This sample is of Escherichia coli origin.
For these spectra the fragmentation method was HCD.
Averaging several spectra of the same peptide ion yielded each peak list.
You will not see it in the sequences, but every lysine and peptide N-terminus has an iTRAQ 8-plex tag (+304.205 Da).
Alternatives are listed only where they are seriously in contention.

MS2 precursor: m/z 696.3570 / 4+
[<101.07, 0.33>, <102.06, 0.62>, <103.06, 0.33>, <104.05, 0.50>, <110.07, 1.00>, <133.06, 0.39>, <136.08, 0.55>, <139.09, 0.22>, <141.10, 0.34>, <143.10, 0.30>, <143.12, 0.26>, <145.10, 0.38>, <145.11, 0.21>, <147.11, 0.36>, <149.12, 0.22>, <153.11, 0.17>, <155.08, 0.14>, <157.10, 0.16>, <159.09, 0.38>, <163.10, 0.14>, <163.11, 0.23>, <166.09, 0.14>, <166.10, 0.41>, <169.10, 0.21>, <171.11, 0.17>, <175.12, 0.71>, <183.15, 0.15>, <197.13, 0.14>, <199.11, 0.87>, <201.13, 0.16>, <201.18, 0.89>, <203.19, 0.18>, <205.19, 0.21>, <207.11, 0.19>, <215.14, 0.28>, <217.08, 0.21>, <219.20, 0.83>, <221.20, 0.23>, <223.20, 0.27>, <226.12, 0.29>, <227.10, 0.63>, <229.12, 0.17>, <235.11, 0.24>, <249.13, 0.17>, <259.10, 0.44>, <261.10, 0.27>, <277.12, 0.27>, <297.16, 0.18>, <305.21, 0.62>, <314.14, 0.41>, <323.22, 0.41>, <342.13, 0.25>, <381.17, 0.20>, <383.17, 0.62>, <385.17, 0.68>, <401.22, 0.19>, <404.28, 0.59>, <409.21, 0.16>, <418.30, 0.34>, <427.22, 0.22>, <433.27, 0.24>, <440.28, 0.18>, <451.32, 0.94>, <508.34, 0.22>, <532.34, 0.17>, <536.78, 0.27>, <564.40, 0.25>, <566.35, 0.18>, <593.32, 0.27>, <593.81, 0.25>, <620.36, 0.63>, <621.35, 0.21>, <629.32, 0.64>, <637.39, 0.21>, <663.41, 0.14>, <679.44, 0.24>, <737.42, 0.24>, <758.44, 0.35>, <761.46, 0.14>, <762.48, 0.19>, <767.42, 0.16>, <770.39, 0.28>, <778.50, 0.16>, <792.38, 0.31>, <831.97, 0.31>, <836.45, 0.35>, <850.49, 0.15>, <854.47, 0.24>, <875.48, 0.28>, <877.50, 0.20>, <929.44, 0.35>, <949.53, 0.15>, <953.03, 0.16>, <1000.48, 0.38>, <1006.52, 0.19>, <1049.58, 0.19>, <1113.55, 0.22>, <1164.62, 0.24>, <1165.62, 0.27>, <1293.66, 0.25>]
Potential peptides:
#1 VTDFSFELPESLIAHYPMPER	confident, 99%
Formula: C121[13C]7H192N29[15N]O37S
Calculated monoisotopic mass: 2781.3991 Da
Source protein: S-adenosylmethionine:tRNA ribosyltransferase-isomerase (queA, P0A7F9)
Taxon: Escherichia coli
Stretches of unproven order: T2-D3, F6-L8, P9-L12, P17-M18, P19-E20
Labelled peaks:
175.12,y1
401.22,y3
629.32,y5
792.38,y6
929.44,y7
1000.48,y8
1113.55,y9
770.39,y13^2
404.28,b1
620.36,b3
767.42,b4
854.47,b5
836.45,b5-H2O
314.14,PES internal
427.22,LPES internal
102.06,imm(E)
104.05,imm(M)
110.07,imm(H)
136.08,imm(Y)
305.21,intact tag
621.35,b3 isotope